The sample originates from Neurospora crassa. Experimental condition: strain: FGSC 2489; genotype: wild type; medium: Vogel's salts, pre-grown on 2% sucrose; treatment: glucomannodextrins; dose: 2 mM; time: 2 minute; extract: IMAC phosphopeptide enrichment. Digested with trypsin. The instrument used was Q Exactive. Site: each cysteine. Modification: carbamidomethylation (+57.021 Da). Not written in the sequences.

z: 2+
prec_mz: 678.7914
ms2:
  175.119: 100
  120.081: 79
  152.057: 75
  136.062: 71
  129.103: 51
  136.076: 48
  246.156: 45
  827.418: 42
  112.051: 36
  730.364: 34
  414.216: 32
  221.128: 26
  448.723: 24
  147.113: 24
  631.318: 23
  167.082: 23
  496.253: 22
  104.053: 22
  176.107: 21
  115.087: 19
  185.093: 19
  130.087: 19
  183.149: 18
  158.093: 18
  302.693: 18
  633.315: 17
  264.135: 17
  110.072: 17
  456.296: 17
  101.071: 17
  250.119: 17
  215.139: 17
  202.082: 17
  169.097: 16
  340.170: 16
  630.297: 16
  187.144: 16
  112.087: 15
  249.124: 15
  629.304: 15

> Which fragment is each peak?
175.119  y1 +R
496.253  y4 +SFS
633.315  y5 +H
730.364  y6 +P
827.418  y7 +P
414.216  y7++
249.124  b2 +FT
158.093  y1-NH3
448.723  y8-H3PO4++
221.128  a2
110.072  immonium H
112.087  immonium R-NH3
120.081  immonium F

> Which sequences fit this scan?
FTNS[Phospho]PPHSFSR - very strong